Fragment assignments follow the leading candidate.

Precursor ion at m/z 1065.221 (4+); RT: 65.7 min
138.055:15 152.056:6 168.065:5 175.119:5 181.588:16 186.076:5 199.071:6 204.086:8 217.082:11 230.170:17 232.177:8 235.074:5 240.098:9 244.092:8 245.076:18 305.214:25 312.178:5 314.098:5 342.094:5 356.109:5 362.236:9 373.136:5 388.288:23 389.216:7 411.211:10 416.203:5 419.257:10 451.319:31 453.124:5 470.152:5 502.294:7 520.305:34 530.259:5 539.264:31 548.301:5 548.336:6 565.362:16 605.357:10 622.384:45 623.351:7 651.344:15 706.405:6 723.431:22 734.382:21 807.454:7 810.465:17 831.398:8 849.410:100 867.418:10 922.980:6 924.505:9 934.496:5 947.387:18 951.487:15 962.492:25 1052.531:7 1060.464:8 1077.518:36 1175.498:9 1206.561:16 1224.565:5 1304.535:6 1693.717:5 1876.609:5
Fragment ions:
- internal-ES-H2O, 199.07
- internal-ES, 217.08
- internal-SM[+15.9949], 235.07
- internal-QD, 244.09
- internal-DE, 245.08
- whole tag, 305.21
- b1, 362.24
- internal-DEQ, 373.14
- b2, 419.26
- y1, 451.32
- b3-H2O, 502.29
- b3, 520.31
- y2-NH3, 548.34
- y2, 565.36
- y3-NH3, 605.36
- y3, 622.38
- a4, 623.35
- b4, 651.34
- y4-NH3, 706.41
- y4, 723.43
- b5-H3PO4, 734.38
- y5, 810.47
- b6-H3PO4, 849.41
- y11 2+, 922.98
- y6, 924.51
- b6, 947.39
- y12 2+, 951.49
- b7-H3PO4, 962.49
- y14 2+, 1052.53
- b7, 1060.46
- b8-H3PO4, 1077.52
- b8, 1175.50
- b9-H3PO4, 1206.56
- b9, 1304.54
- b13-H3PO4, 1693.72
Suggested sequence: [+304.2071]-GGTMT[+79.9663]DLDEQDDESM[+15.9949]ETTGK[+304.2071]DEDENSTGNK[+304.2071]
Estimated confidence: 0.99
Modifications: a TMTpro tag on the N-terminus, phosphorylation on T5, oxidation on M15, a TMTpro tag on K20 and a TMTpro tag on K30; Chemical formula: C148[13C]21H273N38[15N]6O76PS2; Share of listed intensity explained: 70%; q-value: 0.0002; Protein match: SWI/SNF complex subunit SMARCC2 (Smarcc2, Q6PDG5); Measured neutral mass: 4256.855 Da; Order not fixed by the main ion series: T5-D6, Q10-E16, K20-E24

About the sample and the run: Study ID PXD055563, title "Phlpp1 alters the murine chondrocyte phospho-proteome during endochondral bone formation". Sample species: Mus musculus. Sample details: material: chondrocytes; extract: phosphopeptide enriched (Fe-NTA); fraction: 04. The digestion used trypsin. Mass spectrometer used: Orbitrap Fusion Lumos.